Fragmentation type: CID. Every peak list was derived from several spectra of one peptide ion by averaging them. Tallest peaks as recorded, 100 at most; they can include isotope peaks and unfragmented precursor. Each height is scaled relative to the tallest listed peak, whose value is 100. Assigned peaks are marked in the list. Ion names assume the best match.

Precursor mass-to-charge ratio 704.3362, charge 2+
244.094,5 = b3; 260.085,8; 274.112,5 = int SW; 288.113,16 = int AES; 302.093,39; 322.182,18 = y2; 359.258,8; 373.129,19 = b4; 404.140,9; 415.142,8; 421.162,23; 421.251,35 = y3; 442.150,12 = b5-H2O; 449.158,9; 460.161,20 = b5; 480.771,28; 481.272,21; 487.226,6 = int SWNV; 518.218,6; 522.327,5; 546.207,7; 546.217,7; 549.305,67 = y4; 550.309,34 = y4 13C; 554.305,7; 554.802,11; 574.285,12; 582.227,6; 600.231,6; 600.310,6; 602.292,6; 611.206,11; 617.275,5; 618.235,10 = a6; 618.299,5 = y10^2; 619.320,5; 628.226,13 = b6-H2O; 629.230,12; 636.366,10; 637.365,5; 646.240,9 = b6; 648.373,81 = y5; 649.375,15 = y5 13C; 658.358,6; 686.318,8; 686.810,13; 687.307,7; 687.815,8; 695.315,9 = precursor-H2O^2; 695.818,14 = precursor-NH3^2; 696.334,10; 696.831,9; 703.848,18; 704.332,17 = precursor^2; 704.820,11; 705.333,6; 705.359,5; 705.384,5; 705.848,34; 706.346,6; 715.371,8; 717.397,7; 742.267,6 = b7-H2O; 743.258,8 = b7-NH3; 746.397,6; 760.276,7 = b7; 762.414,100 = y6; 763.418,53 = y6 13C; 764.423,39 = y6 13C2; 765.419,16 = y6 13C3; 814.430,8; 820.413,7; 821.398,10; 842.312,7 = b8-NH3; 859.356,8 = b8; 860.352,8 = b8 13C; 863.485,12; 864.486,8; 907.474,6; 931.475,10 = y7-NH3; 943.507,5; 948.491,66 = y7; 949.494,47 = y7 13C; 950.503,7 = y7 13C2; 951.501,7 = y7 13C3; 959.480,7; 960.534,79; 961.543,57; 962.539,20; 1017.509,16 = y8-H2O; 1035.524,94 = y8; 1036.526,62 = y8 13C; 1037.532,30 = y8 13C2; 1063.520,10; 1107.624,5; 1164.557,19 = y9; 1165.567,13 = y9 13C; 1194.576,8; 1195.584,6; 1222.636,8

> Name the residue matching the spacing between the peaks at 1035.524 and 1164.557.
The interval measures 129.033 and matches glutamate (E), residue mass 129.043.

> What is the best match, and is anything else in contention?
GDAESWNVQVFR
Certainty: near certain, 99%

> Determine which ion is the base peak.
Ion y6 is the peak at m/z 762.414: the last 6 residues (NVQVFR), charge 1+.

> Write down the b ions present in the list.
b3, b4, b5, b6, b7 and b8.

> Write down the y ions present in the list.
y2, y3, y4, y5, y6, y7, y8, y9 and y10.

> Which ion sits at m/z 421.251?
The ion observed at m/z 421.251 is y3. It represents the last 3 residues (VFR), charge 1+.